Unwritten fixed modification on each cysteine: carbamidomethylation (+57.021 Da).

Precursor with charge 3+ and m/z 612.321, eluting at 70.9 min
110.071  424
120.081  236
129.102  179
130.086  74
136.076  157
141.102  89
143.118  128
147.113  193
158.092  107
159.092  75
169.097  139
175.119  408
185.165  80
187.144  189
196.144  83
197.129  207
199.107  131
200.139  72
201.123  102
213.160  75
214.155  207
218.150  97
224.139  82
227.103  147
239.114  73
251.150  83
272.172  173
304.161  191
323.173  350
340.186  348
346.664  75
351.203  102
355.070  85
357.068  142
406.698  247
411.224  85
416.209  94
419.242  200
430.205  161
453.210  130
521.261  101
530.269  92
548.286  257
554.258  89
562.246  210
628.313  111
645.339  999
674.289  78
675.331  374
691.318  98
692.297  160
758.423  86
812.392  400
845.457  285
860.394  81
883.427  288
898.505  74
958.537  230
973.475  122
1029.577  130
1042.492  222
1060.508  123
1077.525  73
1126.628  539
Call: QLNDTHPALSIPELMR
Estimated confidence: 0.99
Modified residues: none
Elemental formula: C79H131N23O25S
Calculated mass: 1833.9407 Da
Share of listed intensity explained: 57%
Cleavages seen: 9 of 15
From protein: Glycogen phosphorylase, brain form (PYGB, P11216)
Location: 337-352
Order not fixed by the main ion series: Q1-H6, L14-M15
Fragment ions:
645.339: y(5)
1126.628: y(10)
110.071: Imm-H
175.119: y(1)
323.173: y(5)^2
340.186: internal IPE
845.457: y(7)
548.286: y(4)
958.537: y(8)
214.155: a(2)
419.242: y(3)
430.205: b(8)-H2O^2
692.297: b(6)-NH3
227.103: internal PE
169.097: internal PA
199.107: internal PE-CO
453.210: b(4)-H2O
1029.577: y(9)
1060.508: b(10)-NH3
973.475: b(9)-NH3
628.313: y(5)-NH3
158.092: y(1)-NH3
201.123: internal LS
691.318: b(6)-H2O
554.258: b(5)-H2O
141.102: internal PA-CO
758.423: y(6)
224.139: b(2)-H2O
860.394: b(8)-NH3
239.114: internal TH
1077.525: b(10)

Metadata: The sample was prepared from Homo sapiens. Recorded for this sample: clinical group: histologically normal; time: adult; material: natural killer cells; extract: SDS-PAGE gel protein fractionation; method: gel fractionation, LTQ Orbitrap Elite; fraction: 01. The technique used to fragment the peptides was HCD.